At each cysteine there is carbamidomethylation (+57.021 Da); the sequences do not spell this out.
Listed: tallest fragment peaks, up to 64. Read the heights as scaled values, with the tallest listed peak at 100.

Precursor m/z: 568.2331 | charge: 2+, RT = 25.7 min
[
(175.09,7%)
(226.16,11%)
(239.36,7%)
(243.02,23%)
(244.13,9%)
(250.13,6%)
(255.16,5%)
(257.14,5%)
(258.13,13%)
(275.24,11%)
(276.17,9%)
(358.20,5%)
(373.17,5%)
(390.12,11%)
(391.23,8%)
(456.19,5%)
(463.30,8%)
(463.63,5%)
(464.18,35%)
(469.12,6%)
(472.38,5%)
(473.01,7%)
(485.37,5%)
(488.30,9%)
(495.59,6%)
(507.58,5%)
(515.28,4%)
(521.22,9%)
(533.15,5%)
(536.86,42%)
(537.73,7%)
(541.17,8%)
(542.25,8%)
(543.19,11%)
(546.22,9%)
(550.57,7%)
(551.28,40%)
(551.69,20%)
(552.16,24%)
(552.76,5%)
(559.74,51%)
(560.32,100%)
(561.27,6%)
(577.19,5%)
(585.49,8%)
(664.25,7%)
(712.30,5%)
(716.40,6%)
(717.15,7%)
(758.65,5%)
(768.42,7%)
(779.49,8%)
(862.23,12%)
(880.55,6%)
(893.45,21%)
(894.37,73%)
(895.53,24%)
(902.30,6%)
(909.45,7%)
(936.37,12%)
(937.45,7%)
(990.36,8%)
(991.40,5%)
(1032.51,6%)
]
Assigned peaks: y2 = 275.24, y3 = 390.12, y7 = 893.45, b2 = 243.02, b3 = 358.20, b5 = 560.32, y2-H2O = 257.14, y2-NH3 = 258.13, y3-NH3 = 373.17, b2-NH3 = 226.16, b4-NH3 = 456.19, b5-H2O = 542.25, b5-NH3 = 543.19, b5 M+1 = 561.27
Likeliest peptide: NQDDSWDQK (99%)
Mods: none; Formula: C46H66N14O20; Bonds covered: 5 of 8; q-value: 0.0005; Protein match: Protein SEC13 homolog (AB1Y20_009814, A0AB34K352); Position in protein: 160-168

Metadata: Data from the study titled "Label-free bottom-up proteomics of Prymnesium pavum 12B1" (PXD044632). The sample was sourced from Prymnesium parvum. Proteolytic enzyme: trypsin. Run on Orbitrap Fusion, fragmented with CID. Fragment masses are of low resolution, good to about 0.5 m/z.